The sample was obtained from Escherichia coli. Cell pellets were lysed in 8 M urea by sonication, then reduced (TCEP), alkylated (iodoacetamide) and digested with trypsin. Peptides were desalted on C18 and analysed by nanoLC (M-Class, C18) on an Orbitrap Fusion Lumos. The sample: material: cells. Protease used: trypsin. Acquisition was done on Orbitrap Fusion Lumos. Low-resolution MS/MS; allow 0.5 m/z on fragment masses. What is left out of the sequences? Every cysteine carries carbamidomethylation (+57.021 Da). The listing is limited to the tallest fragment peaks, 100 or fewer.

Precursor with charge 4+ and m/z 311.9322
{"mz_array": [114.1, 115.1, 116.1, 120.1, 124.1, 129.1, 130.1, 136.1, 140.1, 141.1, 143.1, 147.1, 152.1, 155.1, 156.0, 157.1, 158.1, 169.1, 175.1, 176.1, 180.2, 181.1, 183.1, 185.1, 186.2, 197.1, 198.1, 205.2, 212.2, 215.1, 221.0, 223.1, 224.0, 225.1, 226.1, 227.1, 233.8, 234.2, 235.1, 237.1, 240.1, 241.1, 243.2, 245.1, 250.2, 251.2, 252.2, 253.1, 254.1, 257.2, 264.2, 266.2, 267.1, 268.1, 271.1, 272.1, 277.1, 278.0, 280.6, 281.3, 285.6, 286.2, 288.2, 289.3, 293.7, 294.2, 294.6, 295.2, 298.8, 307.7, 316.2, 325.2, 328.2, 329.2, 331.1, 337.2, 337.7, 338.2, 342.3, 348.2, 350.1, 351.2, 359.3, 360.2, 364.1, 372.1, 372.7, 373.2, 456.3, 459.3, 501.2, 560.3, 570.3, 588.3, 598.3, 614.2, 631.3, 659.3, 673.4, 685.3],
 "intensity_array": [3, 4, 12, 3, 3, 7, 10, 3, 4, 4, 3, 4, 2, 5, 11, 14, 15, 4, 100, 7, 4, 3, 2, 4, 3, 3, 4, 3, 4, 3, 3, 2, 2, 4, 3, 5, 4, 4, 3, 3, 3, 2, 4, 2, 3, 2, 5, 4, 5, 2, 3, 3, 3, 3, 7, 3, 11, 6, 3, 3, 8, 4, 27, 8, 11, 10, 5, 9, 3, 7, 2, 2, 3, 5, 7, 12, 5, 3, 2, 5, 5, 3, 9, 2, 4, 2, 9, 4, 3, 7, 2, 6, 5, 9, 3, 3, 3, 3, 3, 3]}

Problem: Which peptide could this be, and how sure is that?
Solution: SSRKELANAIR
Conf.: high
Close rivals: none in contention

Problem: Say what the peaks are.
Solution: y2 288.2, y3 359.3, b3 331.1, b4 459.3, b5 588.3, b5-18(2+) 285.6, b2-18 or y1-18 157.1, y1-17 or b2-17 158.1, y1 or b2 175.1, y3 M+1 360.2

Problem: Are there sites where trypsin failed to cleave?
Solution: The number of missed sites is 2: after R3 and K4.